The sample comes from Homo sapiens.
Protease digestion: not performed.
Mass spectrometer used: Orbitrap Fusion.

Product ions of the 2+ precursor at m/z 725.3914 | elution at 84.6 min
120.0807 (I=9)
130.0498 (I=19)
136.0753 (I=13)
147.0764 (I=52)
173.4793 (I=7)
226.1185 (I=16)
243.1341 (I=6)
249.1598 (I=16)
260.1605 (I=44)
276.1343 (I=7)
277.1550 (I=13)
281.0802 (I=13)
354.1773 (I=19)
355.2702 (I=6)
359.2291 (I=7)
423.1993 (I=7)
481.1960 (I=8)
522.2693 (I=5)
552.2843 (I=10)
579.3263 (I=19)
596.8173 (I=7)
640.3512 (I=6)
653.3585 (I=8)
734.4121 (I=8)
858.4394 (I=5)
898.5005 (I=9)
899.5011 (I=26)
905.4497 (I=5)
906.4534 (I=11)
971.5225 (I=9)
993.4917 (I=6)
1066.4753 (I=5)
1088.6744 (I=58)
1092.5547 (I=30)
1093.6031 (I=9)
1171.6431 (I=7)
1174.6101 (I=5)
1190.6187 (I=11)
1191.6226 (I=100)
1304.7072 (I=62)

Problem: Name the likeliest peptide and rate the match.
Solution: YIFQPQQSVVLQ, very strong, 99%

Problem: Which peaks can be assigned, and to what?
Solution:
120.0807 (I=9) imm(F)
130.0498 (I=19) y1-NH3
136.0753 (I=13) imm(Y)
147.0764 (I=52) y1
173.4793 (I=7) unassigned
226.1185 (I=16) unassigned
243.1341 (I=6) y2-NH3
249.1598 (I=16) a2
260.1605 (I=44) y2
276.1343 (I=7) unassigned
277.1550 (I=13) b2
281.0802 (I=13) unassigned
354.1773 (I=19) int. QPQ
355.2702 (I=6) unassigned
359.2291 (I=7) y3
423.1993 (I=7) unassigned
481.1960 (I=8) unassigned
522.2693 (I=5) unassigned
552.2843 (I=10) b4
579.3263 (I=19) unassigned
596.8173 (I=7) unassigned
640.3512 (I=6) unassigned
653.3585 (I=8) unassigned
734.4121 (I=8) unassigned
858.4394 (I=5) unassigned
898.5005 (I=9) y8
899.5011 (I=26) unassigned
905.4497 (I=5) b7
906.4534 (I=11) unassigned
971.5225 (I=9) unassigned
993.4917 (I=6) unassigned
1066.4753 (I=5) unassigned
1088.6744 (I=58) unassigned
1092.5547 (I=30) unassigned
1093.6031 (I=9) unassigned
1171.6431 (I=7) unassigned
1174.6101 (I=5) unassigned
1190.6187 (I=11) b10
1191.6226 (I=100) unassigned
1304.7072 (I=62) unassigned